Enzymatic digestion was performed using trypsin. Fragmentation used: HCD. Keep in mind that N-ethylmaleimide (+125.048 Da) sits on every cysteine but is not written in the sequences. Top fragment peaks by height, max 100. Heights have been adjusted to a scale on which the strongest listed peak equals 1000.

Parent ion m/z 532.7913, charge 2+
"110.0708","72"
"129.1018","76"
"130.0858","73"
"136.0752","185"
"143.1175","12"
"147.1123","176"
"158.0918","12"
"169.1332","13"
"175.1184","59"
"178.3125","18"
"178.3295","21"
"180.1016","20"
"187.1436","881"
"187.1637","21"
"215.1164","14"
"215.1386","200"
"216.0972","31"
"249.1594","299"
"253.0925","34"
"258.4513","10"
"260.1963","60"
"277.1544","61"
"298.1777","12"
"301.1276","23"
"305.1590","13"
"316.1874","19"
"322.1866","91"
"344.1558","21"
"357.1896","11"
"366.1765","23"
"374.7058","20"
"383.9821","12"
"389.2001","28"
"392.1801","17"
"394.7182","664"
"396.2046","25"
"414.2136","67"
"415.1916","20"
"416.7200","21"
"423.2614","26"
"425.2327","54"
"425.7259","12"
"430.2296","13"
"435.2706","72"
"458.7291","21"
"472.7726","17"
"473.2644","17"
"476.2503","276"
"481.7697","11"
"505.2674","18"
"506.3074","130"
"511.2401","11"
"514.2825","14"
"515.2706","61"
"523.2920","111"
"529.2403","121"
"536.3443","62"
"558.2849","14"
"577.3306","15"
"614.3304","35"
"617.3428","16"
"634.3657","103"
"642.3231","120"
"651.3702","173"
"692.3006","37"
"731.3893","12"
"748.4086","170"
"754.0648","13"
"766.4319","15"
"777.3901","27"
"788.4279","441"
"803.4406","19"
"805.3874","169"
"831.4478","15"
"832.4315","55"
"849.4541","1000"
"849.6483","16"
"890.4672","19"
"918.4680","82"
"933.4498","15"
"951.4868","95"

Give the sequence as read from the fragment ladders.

At charge 2+, a precursor m/z of 532.7913 gives a neutral mass of 1063.568 Da.

Here is the y series, read from the C-terminus and starting from water plus a proton (19.018):
y1 147.1123: +128.0945 = K
y2 260.1963: +113.0840 = L/I
y3 423.2614: +163.0651 = Y
y4 536.3443: +113.0829 = L/I
y5 651.3702: +115.0259 = D
y6 788.4279: +137.0577 = H
y7 951.4868: +163.0589 = Y
From the last y ion to the intact peptide (MH+): 113.09 = L/I

Stepping through the b ions from the N-terminus, beginning from a proton (1.007):
b2 277.1544: +276.1471 = a gap that may be L/I + Y (this step gives no order)
b3 414.2136: +137.0592 = H
b4 529.2403: +115.0267 = D
b5 642.3231: +113.0828 = L/I
b6 805.3874: +163.0643 = Y
b7 918.4680: +113.0806 = L/I
Step from the final b ion to the whole peptide (MH+ - H2O): 128.10 = K

Result: LYHDLYLK, 1063.570 Da (calculated). These steps cannot tell L from I.

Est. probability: 99%
Peaks accounted for: 394.72 y6++, 788.43 y6, 249.16 a2, 476.25 y7++, 136.08 imm. Y, 147.11 y1, 651.37 y5, 805.39 b6, 529.24 b4, 642.32 b5, 951.49 y7, 918.47 b7, 129.10 y1-H2O, 130.09 y1-NH3, 110.07 imm. H, 414.21 b3, 536.34 y4, 277.15 b2, 260.20 y2, 614.33 a5, 253.09 HD internal, 777.39 a6, 423.26 y3, 396.20 b3-H2O, 366.18 HDL internal, 301.13 YH internal, 505.27 DLYL internal, 392.18 DLY internal